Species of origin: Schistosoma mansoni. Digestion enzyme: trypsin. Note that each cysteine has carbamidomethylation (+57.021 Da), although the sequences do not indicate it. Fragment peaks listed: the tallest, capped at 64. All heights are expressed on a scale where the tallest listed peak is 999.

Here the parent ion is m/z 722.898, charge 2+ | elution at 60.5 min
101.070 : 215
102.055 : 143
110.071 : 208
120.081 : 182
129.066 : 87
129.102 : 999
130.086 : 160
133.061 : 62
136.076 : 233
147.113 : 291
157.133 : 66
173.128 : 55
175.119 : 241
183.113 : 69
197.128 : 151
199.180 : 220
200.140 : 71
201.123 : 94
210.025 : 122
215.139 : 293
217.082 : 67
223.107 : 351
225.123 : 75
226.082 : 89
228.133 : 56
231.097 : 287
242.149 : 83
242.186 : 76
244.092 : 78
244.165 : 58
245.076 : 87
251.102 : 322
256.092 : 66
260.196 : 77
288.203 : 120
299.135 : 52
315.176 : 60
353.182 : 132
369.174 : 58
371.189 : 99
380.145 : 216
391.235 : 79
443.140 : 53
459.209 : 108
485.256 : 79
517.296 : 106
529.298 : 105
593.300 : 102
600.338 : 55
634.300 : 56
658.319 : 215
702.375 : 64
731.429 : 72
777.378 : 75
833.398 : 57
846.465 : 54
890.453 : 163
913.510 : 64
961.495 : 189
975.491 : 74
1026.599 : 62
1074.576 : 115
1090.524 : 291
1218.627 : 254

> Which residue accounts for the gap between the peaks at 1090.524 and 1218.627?
Here the gap is 128.103, a match for lysine (K) with its residue mass of 128.095.

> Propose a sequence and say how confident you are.
- ILKDEDTIEQLK [99%]

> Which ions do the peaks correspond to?
129.102 -> y1-H2O+; 147.113 -> y1+; 1090.524 -> y9+; 1218.627 -> y10+; 199.180 -> a2+; 101.070 -> immonium Q; 130.086 -> y1-NH3+; 102.055 -> immonium E; 517.296 -> y4+; 593.300 -> b10++; 260.196 -> y2+; 242.186 -> y2-H2O+; 975.491 -> y8+; 731.429 -> y6+

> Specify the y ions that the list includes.
y1, y2, y4, y6, y8, y9 and y10.

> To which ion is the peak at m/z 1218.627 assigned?
What appears at m/z 1218.627 is y10+, namely the last 10 residues (KDEDTIEQLK), charge 1+.